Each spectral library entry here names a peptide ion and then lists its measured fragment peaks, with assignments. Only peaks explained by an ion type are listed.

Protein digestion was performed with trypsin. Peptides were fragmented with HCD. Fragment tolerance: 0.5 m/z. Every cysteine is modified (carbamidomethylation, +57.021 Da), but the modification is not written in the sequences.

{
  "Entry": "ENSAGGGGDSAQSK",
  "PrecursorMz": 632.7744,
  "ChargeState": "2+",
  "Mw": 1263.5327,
  "peak_list": [[863.4, 100, "y10"], [806.4, 31, "y9"], [864.4, 30, "y10 M+1"], [313.1, 26, "b3-H2O"], [217.1, 22, "y2-NH3"], [568.4, 20, "y13++"], [749.3, 17, "y8"], [520.3, 17, "y5"], [129.1, 17, "y1-H2O"], [934.3, 14, "y11"], [807.3, 14, "y9 M+1"], [244.2, 14, "b2"], [516.2, 12, "b6"], [147.1, 11, "y1"], [234.2, 9, "y2"], [750.3, 9, "y8 M+1"]]
}
Confidence in the match: high

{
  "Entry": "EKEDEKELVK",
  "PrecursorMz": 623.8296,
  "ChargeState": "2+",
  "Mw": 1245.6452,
  "peak_list": [[615.0, 100, "precursor-H2O++"], [559.5, 16, "y9++"], [129.1, 14, "y1-H2O"], [240.1, 14, "b2-H2O"], [147.2, 11, "y1"], [616.3, 6, "y5"], [989.4, 6, "y8"], [745.4, 5, "y6"], [484.2, 4, "b4-H2O"], [246.2, 4, "y2"], [488.3, 4, "y4"], [495.2, 3, "y8++"], [258.2, 3, "b2"], [843.5, 3, "y7-NH3"], [387.2, 3, "b3"], [990.4, 2, "y8 M+1"], [369.1, 2, "b3-H2O"], [870.3, 2, "b7-H2O"], [746.5, 2, "y6 M+1"], [502.1, 2, "b4"]]
}
Confidence in the match: high

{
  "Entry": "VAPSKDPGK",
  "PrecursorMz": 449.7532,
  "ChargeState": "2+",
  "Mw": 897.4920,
  "peak_list": [[364.9, 100, "y7++"], [301.2, 64, "y3"], [728.3, 41, "y7"], [143.1, 23, "a2"], [171.1, 18, "b2"], [129.1, 16, "y1-H2O"], [729.3, 16, "y7 M+1"], [355.8, 14, "y7-H2O++"], [631.3, 13, "y6"], [147.2, 11, "y1"], [598.3, 10, "b6"], [400.2, 9, "y8++"], [204.2, 8, "y2"], [734.4, 7, "b8-H2O"], [544.3, 5, "y5"]]
}
Confidence in the match: high